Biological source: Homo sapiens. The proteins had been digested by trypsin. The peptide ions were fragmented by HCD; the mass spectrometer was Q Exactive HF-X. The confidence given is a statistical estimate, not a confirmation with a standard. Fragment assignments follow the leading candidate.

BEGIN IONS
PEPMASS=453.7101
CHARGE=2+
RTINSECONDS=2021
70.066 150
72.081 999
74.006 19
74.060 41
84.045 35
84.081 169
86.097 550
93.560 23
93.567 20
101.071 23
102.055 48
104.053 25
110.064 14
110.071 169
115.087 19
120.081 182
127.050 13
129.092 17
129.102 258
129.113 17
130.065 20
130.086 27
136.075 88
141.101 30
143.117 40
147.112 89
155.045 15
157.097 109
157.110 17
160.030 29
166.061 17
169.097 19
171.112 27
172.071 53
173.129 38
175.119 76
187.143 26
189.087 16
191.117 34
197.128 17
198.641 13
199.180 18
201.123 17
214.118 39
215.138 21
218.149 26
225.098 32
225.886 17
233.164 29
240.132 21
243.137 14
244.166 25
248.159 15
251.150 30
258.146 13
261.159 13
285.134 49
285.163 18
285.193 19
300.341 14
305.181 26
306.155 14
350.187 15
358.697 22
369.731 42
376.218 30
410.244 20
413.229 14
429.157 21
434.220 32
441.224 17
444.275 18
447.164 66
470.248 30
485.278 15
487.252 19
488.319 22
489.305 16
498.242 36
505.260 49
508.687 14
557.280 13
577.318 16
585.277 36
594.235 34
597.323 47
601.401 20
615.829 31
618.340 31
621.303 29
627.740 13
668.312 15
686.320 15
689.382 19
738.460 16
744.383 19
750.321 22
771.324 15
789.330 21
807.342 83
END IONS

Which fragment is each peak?
y4 at 447.164; y5 +F at 594.235; y7 +GV at 750.321; y8 +G at 807.342; b2 +VG at 157.097; b3 +G at 214.118; y4-H2O at 429.157; y8-H2O at 789.330; a2 at 129.102; int(ST) at 189.087; int(HS) at 225.098; int(FH) at 285.134; int(GVFH) at 441.224; immonium V at 72.081; immonium T at 74.060; immonium H at 110.071; immonium F at 120.081

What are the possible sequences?
1. VGGVFHSTC | very strong, 99%
Likely interfering peptide: KHSMLFIEASAK, 3+, precursor 454.58. Ions: y1 at 147.112; y2 at 218.149; y3 at 305.181; y4 at 376.218; y5 at 505.260; y6 at 618.340; b6 at 744.383